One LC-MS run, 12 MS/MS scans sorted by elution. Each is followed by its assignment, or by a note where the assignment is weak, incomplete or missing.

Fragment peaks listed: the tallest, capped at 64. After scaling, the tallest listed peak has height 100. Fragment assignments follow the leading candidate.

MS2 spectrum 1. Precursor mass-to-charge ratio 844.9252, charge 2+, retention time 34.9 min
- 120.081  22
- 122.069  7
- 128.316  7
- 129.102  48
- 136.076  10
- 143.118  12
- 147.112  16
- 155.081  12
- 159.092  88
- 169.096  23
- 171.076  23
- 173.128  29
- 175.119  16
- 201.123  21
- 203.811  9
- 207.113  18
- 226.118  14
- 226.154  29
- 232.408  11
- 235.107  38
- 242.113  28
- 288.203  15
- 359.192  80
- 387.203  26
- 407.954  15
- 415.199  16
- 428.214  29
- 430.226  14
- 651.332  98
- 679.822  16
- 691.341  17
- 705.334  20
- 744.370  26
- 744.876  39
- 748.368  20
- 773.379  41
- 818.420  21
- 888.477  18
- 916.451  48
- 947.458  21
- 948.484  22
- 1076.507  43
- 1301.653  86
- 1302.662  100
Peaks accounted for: 175.119 y1; 705.334 y5; 818.420 y6; 947.458 y7; 1076.507 y8; 1301.653 y10; 651.332 y10²⁺; 744.370 y11²⁺; 201.123 b2; 387.203 b3; 748.368 b12-H2O²⁺; 173.128 a2; 159.092 imm(W); 744.876 y11²⁺ iso1; 1302.662 y10 iso1
Putative peptide: SLWPKEELIEQC(cam)R via the M+1 peak
How sure: probable, 90%
Elemental formula: C74H118N20O23S; Explained intensity: 50%; Species: Anaerostipes caccae; Order not shown by the fragments: S1-L2, P4-K5, I9-C12

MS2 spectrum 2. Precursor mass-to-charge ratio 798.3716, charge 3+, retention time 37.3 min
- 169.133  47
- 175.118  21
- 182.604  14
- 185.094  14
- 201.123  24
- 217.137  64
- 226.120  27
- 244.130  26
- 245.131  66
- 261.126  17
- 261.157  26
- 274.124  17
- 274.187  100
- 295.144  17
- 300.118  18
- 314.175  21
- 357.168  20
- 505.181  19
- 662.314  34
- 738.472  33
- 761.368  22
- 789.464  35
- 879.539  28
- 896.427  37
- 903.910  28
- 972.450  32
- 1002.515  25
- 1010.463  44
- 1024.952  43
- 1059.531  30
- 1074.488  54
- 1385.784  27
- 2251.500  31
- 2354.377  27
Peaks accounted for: 175.118 y1; 274.187 y2; 662.314 y6; 896.427 y8; 1024.952 y18²⁺; 1074.488 y19²⁺; 245.131 b2; 1010.463 b9; 217.137 a2; 244.130 int(DK); 295.144 int(FF)
Putative peptide: LMVGADFFEDKENPHGTDDVR via the M+1 peak
How sure: probable, 90%
Elemental formula: C103H154N28O36S; Explained intensity: 47%; Species: Anaerostipes caccae; Order not shown by the fragments: L1-M2, G4-E9, D10-N13, P14-H15, G16-D19

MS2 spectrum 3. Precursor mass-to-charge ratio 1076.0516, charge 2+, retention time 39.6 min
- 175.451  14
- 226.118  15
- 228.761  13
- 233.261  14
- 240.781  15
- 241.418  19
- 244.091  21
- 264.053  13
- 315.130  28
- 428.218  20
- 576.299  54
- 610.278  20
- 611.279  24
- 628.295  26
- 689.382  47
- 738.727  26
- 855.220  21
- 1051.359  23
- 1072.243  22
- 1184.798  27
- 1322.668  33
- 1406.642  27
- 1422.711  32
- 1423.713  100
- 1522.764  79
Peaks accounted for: 576.299 y5; 689.382 y6; 1322.668 y11; 1423.713 y12; 1522.764 y13; 628.295 b6; 610.278 b6-H2O; 244.091 int(DQ); 315.130 int(ADQ); 428.218 int(ADQL); 611.279 b6-H2O iso1
Putative peptide: EAADQLVTNQN(deam)YILSENVK via the M+1 peak
How sure: possible, 40%
Alternative assignments: EAADQLVTN(deam)QNYILSENVK via the M+1 peak (possible, 40%); EAADQLVTNQ(deam)NYILSENVK via the M+1 peak (unlikely, 10%)
Species: Anaerostipes caccae

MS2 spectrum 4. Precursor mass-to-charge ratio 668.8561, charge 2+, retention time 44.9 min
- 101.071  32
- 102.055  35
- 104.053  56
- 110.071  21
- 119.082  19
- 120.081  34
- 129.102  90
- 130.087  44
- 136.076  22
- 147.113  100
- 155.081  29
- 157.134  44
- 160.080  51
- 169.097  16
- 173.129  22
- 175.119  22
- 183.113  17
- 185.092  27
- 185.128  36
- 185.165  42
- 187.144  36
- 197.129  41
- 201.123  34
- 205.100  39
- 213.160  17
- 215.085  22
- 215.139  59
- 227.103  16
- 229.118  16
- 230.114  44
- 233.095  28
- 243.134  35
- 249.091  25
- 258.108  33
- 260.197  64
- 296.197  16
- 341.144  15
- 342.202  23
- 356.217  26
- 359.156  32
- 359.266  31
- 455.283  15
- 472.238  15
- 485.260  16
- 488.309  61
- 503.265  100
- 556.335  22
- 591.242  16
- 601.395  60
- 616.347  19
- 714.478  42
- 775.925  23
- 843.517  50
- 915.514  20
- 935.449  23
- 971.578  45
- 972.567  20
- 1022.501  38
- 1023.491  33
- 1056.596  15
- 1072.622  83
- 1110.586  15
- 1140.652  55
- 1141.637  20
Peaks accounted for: 147.113 y1; 503.265 y5; 616.347 y6; 1022.501 y10; 215.139 b2; 129.102 y1-H2O; 130.087 y1-NH3; 197.129 b2-H2O; 296.197 b3-H2O; 187.144 a2; 104.053 imm(M); 120.081 imm(F)
Putative peptide: LTVSGFDIPAGMK via the M+1 peak
How sure: confident, 99%
Elemental formula: C60H98N14O18S; Explained intensity: 29%; Species: Anaerostipes caccae; Order not shown by the fragments: L1-T2, S4-D7, P9-M12

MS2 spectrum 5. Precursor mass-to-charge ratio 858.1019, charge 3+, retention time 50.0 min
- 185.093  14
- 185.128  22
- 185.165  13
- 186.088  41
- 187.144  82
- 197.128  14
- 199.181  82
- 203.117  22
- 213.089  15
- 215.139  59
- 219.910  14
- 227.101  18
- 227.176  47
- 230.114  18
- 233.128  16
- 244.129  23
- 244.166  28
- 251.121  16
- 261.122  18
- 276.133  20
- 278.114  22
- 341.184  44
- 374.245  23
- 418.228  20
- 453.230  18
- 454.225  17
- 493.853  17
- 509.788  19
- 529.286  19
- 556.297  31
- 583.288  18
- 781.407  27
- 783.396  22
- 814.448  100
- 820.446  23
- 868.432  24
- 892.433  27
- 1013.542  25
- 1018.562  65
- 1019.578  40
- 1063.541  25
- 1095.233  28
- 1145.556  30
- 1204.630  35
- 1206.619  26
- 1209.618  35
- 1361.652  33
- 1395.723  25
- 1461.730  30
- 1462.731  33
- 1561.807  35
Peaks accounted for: 244.166 y2; 1018.562 y9; 509.788 y9²⁺; 1204.630 y11; 1462.731 y13; 1561.807 y14; 781.407 y14²⁺; 227.176 b2; 374.245 b3; 341.184 y3-NH3; 199.181 a2; 278.114 int(GGY)
Putative peptide: IIFMDGGYIVEQ(deam)GEPHELLANPK via the M+1 peak
How sure: likely, 80%
Alternative assignments: IIFMDGGYIVEQGEPHELLANPK via the M+2 peak (unlikely, 5%)
Either deamidation, or the instrument picked a heavier isotope.
Species: Anaerostipes caccae

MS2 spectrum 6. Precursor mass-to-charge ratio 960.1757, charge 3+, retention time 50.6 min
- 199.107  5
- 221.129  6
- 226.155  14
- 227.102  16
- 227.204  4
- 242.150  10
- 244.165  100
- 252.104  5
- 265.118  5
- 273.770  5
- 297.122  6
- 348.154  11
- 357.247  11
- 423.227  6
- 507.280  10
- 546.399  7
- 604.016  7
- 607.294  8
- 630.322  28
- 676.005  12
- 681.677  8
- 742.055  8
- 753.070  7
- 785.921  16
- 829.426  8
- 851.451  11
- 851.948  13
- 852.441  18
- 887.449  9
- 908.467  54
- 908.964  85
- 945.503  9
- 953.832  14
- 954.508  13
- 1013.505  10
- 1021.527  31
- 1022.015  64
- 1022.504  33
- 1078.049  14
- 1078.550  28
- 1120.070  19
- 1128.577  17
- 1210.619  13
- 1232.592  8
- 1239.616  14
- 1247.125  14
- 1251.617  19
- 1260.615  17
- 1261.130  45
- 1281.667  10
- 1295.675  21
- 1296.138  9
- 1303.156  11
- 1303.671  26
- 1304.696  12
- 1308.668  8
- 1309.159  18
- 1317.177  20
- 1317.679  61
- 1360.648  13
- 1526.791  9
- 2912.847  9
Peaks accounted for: 244.165 y2; 357.247 y3; 630.322 b6; 507.280 b9²⁺; 785.921 b14²⁺; 851.451 b15²⁺; 908.467 b16²⁺; 1021.527 b18²⁺; 1078.049 b19²⁺; 1128.577 b20²⁺; 1260.615 b22²⁺; 1317.177 b23²⁺; 226.155 y2-H2O; 1120.070 b20-NH3²⁺; 1251.617 b22-H2O²⁺; 1308.668 b23-NH3²⁺; 953.832 precursor-NH3³⁺; 348.154 int(EFA); 851.948 b15²⁺ iso1; 908.964 b16²⁺ iso1; 1078.550 b19²⁺ iso1; 1309.159 b23-NH3²⁺ iso1; 1317.679 b23²⁺ iso1
Putative peptide: RGLSTDLNRPEFAIMNPELTYTLPK via the M+2 peak
How sure: probable, 90%
Elemental formula: C128H206N34O39S; Explained intensity: 55%; Species: Anaerostipes caccae; Order not shown by the fragments: R1-D6, L7-R9, P10-I14, P17-E18, Y21-T22, P24-K25

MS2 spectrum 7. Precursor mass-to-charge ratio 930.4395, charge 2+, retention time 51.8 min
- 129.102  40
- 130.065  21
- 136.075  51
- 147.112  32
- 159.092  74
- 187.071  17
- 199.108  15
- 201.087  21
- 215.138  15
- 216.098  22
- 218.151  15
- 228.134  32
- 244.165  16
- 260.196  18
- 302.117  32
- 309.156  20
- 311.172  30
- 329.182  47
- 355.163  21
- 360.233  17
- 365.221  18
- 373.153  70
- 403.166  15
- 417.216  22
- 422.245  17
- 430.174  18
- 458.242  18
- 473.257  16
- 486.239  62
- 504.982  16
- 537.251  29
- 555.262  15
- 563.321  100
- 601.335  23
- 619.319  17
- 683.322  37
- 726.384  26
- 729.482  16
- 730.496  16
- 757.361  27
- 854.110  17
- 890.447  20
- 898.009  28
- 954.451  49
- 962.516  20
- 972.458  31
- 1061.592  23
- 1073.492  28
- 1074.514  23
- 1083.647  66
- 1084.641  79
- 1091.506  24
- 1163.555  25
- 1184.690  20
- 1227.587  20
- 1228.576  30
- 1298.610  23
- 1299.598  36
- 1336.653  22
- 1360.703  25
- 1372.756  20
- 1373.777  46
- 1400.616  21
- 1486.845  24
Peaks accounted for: 147.112 y1; 537.251 y4; 954.451 y9; 1298.610 y12; 228.134 b2; 329.182 b3; 129.102 y1-H2O; 890.447 y9-CH4SO; 311.172 b3-H2O; 159.092 imm(W)
Putative peptide: INTMTASWGGFGVM(ox)WGK via the M+1 peak
How sure: likely, 70%
Alternative assignments: INTMTASWGGFGVMW(ox)GK via the M+1 peak (unlikely, 5%)
Same sequence; the site is what is uncertain.

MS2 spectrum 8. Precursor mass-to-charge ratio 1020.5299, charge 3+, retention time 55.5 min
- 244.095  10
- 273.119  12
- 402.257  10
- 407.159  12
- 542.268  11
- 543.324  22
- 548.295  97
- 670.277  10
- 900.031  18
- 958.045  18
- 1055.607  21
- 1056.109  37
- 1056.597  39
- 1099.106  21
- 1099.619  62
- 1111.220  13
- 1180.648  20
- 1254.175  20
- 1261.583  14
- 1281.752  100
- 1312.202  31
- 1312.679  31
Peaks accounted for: 543.324 y5; 1281.752 y12; 900.031 y16²⁺; 1055.607 y19²⁺; 1099.106 y20²⁺; 1180.648 y21²⁺; 1254.175 y22²⁺; 273.119 b4; 407.159 int(AGYD); 1056.109 y19²⁺ iso1
Putative peptide: GSAGYDFYSPVDFELKPGETIKIPTGIR via the M+2 peak
How sure: probable, 90%
Elemental formula: C141H213N33O43; Explained intensity: 45%; Species: Anaerostipes caccae; Order not shown by the fragments: G1-G4, Y5-D6, P10-D12, F13-K16, P17-I23, P24-R28

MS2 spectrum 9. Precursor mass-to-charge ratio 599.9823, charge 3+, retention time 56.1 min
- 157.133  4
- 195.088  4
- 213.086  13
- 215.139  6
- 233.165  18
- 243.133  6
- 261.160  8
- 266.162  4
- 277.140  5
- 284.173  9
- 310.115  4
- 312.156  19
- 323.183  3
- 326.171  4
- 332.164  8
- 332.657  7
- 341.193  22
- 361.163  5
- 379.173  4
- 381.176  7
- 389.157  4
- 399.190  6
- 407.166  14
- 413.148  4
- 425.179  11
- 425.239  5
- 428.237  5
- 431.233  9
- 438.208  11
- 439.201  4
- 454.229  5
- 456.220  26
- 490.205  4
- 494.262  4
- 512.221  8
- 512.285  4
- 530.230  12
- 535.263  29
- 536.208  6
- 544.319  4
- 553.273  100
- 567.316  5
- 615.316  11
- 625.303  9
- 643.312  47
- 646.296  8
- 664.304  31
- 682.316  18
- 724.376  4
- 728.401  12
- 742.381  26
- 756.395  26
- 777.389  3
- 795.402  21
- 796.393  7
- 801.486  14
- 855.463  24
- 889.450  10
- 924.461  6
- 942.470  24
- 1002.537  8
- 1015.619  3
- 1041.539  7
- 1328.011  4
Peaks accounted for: 284.173 y2; 341.193 y3; 456.220 y4; 553.273 y5; 277.140 y5²⁺; 682.316 y6; 795.402 y7; 942.470 y8; 1041.539 y9; 326.171 b3; 425.239 b4; 643.312 b6; 756.395 b7; 855.463 b8; 1002.537 b9; 266.162 y2-H2O; 323.183 y3-H2O; 438.208 y4-H2O; 664.304 y6-H2O; 332.657 y6-H2O²⁺; 777.389 y7-H2O; 924.461 y8-H2O; 494.262 b5-H2O; 625.303 b6-H2O; 615.316 a6; 728.401 a7; 195.088 int(GH); 213.086 int(PD); 215.139 int(IE-CO); 233.165 int(FI-CO); 243.133 int(IE); 261.160 int(FI); 310.115 int(N(deam)GH); 312.156 int(PDV); 332.164 int(SML); 399.190 int(PDVS); 407.166 int(PN(deam)GH); 431.233 int(VSML); 530.230 int(PDVSM)
Putative peptide: IPDVSMLVFIEPN(deam)GHK via the M+1 peak
How sure: probable, 90%
Elemental formula: C82H129N19O24S; Explained intensity: 75%; Species: Anaerostipes caccae; Order not shown by the fragments: I1-D3, S5-M6, H15-K16

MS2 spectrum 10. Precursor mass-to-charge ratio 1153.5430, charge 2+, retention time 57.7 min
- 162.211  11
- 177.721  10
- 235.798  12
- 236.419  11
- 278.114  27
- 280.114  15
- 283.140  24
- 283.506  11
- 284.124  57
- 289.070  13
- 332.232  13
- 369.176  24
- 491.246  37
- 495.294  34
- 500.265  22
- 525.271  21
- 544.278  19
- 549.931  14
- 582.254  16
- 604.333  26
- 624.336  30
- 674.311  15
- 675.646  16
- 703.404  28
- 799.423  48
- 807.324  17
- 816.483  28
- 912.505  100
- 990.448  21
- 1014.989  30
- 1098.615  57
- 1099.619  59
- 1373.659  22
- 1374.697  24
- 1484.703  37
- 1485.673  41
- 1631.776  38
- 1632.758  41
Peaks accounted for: 332.232 y3; 495.294 y4; 624.336 y5; 1484.703 y13; 1631.776 y14; 278.114 b2; 674.311 b6
Putative peptide: YNPADIFTGEMDDLVEYKGK via the M+1 peak
How sure: probable, 90%
Elemental formula: C103H153N23O35S; Explained intensity: 18%; Species: Anaerostipes caccae; Order not shown by the fragments: Y1-N2, P3-I6, T8-V15, K18-K20

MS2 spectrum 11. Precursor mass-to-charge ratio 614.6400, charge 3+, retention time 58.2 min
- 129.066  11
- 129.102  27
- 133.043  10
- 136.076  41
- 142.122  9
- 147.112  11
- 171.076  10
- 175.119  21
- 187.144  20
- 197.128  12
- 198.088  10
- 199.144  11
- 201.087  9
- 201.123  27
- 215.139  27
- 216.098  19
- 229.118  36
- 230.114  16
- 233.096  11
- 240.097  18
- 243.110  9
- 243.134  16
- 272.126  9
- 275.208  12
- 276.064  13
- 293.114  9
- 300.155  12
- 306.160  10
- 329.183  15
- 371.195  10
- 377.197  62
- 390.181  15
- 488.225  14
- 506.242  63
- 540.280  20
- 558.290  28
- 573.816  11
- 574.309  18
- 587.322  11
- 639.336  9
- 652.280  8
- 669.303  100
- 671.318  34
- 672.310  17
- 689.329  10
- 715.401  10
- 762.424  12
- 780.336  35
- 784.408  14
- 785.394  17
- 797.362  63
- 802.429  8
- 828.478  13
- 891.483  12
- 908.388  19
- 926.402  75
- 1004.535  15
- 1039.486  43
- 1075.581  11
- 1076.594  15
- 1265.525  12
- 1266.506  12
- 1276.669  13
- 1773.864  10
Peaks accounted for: 175.119 y1; 306.160 y2; 377.197 y3; 506.242 y4; 669.303 y5; 797.362 y6; 926.402 y7; 1039.486 y8; 216.098 b2; 329.183 b3; 558.290 b5; 689.329 b6; 488.225 y4-H2O; 652.280 y5-NH3; 780.336 y6-NH3; 390.181 y6-H2O²⁺; 908.388 y7-H2O; 198.088 b2-H2O; 540.280 b5-H2O; 671.318 b6-H2O; 672.310 b6-NH3; 784.408 b7-H2O; 785.394 b7-NH3; 187.144 int(TI-CO); 197.128 int(TI-H2O); 201.087 int(EA); 215.139 int(TI); 230.114 int(QT); 233.096 int(TM); 243.134 int(LE); 293.114 int(YE); 371.195 int(LEQ); 136.076 imm(Y)
Putative peptide: NTIQTMILEQYEAMR via the M+1 peak
How sure: confident, 99%
Elemental formula: C78H129N21O26S2; Explained intensity: 68%; Species: Anaerostipes caccae; Order not shown by the fragments: N1-T2, Q4-T5

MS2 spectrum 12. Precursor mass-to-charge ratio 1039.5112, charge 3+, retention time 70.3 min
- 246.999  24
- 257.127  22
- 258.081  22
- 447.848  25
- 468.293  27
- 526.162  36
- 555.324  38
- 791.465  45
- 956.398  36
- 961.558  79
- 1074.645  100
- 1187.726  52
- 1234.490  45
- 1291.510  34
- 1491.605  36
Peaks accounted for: 468.293 y4; 555.324 y5; 961.558 y9; 1074.645 y10; 1187.726 y11; 1234.490 b10; 1291.510 b11
Putative peptide: ENM(ox)HYAQC(cam)LAGMSFSNALLGIVHSLAHK via the M+1 peak
How sure: likely, 75%
Alternative assignments: ENMH(ox)YAQC(cam)LAGMSFSNALLGIVHSLAHK via the M+1 peak (unlikely, 5%); ENMHYAQC(cam)LAGM(ox)SFSNALLGIVHSLAHK via the M+1 peak (unlikely, 5%)
Same sequence; the site is what is uncertain.
Species: Anaerostipes caccae

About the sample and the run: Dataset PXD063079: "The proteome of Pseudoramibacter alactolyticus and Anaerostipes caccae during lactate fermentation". Species in the dataset: Anaerostipes caccae and Pseudoramibacter alactolyticus. Recorded for this sample: material: cells; time: mid-exponential phase. Digested with trypsin. Instrument = Q Exactive; fragmentation = HCD.